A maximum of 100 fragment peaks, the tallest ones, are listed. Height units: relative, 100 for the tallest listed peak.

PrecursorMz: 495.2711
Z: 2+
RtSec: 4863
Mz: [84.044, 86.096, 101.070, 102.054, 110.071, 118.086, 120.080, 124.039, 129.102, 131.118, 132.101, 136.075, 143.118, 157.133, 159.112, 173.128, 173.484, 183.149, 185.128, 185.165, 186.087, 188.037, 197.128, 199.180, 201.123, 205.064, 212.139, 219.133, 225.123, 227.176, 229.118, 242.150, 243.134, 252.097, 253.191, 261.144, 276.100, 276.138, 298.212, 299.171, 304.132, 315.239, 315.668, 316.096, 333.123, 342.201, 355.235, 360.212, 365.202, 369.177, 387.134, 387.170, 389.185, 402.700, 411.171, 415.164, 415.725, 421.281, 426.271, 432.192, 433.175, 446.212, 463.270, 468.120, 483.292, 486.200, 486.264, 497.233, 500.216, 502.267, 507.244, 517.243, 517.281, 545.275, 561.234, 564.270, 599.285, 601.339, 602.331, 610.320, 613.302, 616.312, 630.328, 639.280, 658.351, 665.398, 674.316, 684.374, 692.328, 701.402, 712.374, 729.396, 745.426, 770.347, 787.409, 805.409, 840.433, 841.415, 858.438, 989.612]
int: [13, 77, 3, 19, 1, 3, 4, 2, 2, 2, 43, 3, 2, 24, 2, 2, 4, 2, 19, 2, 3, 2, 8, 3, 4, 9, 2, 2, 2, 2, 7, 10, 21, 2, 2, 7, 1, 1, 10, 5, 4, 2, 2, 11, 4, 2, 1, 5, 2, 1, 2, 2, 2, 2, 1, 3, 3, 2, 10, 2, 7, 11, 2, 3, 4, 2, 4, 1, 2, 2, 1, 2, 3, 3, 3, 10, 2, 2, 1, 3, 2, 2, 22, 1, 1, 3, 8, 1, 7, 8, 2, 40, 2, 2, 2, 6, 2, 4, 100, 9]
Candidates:
* ALLQGM[+15.9949]VEL (firm)
Calculated monoisotopic mass: 988.5263 Da | Mass error: +1.3 ppm | Intensity explained: 79% | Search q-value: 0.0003 | Protein match: Nesprin-2 (SYNE2, Q8WXH0) | Taxon: Homo sapiens | Precursor neutral mass: 988.528 Da
Assignments:
* 84.044 = imm(E-H2O)
* 86.096 = imm(L/I)
* 101.070 = imm(Q)
* 102.054 = imm(E)
* 132.101 = y1+
* 157.133 = a2+
* 185.128 = b2+
* 186.087 = internal QG
* 199.180 = internal LL-CO
* 201.123 = internal VE-CO
* 205.064 = internal GM[+15.9949]
* 227.176 = internal LL
* 229.118 = internal VE
* 242.150 = internal LQ
* 243.134 = y2-H2O+
* 261.144 = y2+
* 298.212 = b3+
* 299.171 = internal LQG
* 304.132 = internal GM[+15.9949]V
* 333.123 = internal QGM[+15.9949]
* 342.201 = y3-H2O+
* 355.235 = internal LLQ
* 360.212 = y3+
* 426.271 = b4+
* 432.192 = internal QGM[+15.9949]V
* 433.175 = internal GM[+15.9949]VE
* 463.270 = p-CH4SO++
* 483.292 = b5+
* 486.264 = p-H2O++
* 507.244 = y4+
* 564.270 = y5+
* 602.331 = a6+
* 613.302 = b6-NH3+
* 630.328 = b6+
* 665.398 = b7-CH4SO+
* 674.316 = y6-H2O+
* 692.328 = y6+
* 701.402 = a7+
* 712.374 = b7-NH3+
* 729.396 = b7+
* 805.409 = y7+
* 840.433 = b8-H2O+
* 841.415 = b8-NH3+
* 858.438 = b8+

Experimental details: Sample from Homo sapiens. The peptides were not produced by a protease digestion step. The experiment used Orbitrap Fusion as its mass spectrometer.